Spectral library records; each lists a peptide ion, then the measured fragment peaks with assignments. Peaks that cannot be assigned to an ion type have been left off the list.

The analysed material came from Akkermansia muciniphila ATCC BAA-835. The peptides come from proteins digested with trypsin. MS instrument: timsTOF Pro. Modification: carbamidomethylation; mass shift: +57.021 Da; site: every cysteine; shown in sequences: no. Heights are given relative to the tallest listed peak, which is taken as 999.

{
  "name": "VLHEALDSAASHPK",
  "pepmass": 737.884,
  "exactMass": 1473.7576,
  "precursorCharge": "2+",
  "data": {"244.17": [24, "y2"],"267.11": [13, "HE internal"],"338.14": [12, "HEA internal"],"350.22": [83, "b3"],"381.22": [13, "y3"],"451.26": [13, "a4"],"468.25": [21, "y4"],"479.26": [70, "b4"],"539.30": [10, "y5"],"550.30": [74, "b5"],"616.31": [21, "b12++"],"631.81": [125, "y12++"],"663.38": [30, "b6"],"688.34": [19, "y13++"],"697.36": [11, "y7"],"728.88": [51, "precursor-H2O++"],"778.41": [14, "b7"],"812.39": [52, "y8"],"925.47": [14, "y9"],"936.47": [19, "b9"],"996.50": [52, "y10"],"1125.55": [73, "y11"],"1262.61": [269, "y12"],"1474.76": [999, "precursor"]}
}
How sure: 99%

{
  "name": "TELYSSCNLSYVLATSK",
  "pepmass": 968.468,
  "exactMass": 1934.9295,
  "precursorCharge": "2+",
  "data": {"335.19": [286, "y3"],"344.18": [965, "b3"],"406.22": [673, "y4"],"519.31": [465, "y5"],"594.28": [318, "b5"],"601.36": [238, "y6-NH3"],"618.38": [598, "y6"],"663.30": [282, "b6-H2O"],"715.35": [254, "y13++"],"853.42": [943, "y15++"],"868.47": [183, "y8"],"959.97": [594, "precursor-NH3++"],"1592.76": [999, "y14"],"1687.82": [485, "y15-H2O"]}
}
How sure: 99%

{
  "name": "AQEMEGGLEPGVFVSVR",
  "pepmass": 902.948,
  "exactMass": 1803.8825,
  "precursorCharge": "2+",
  "data": {"284.12": [23, "EPG internal"],"329.14": [156, "b3"],"361.22": [87, "y3"],"390.13": [29, "EME internal"],"443.16": [27, "b4-NH3"],"460.19": [22, "b4"],"460.29": [104, "y4"],"571.21": [39, "b5-H2O"],"589.22": [97, "b5"],"607.36": [148, "y5"],"646.25": [73, "b6"],"703.27": [95, "b7"],"798.34": [19, "b8-H2O"],"803.39": [32, "y15++"],"816.35": [157, "b8"],"860.49": [470, "y8"],"867.42": [27, "y16++"],"927.38": [27, "b9-H2O"],"945.40": [279, "b9"],"989.54": [66, "y9"],"1159.66": [23, "y11"],"1198.53": [30, "b12"],"1605.78": [88, "y15"],"1804.89": [999, "precursor"]}
}
How sure: 99%

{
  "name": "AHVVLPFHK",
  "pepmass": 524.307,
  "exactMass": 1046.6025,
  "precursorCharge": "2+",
  "data": {"209.10": [71, "b2"],"266.16": [32, "y2-H2O"],"284.17": [83, "y2"],"285.13": [15, "FH internal"],"308.17": [282, "b3"],"310.21": [22, "VLP internal"],"407.24": [55, "b4"],"451.25": [37, "b8++"],"495.27": [17, "LPFH internal"],"520.32": [126, "b5"],"528.29": [367, "y4"],"641.37": [131, "y5"],"740.44": [331, "y6"],"764.44": [172, "b7"],"839.51": [496, "y7"],"873.50": [41, "a8"],"901.50": [15, "b8"],"976.57": [263, "y8"],"1047.61": [999, "precursor"]}
}
How sure: 99%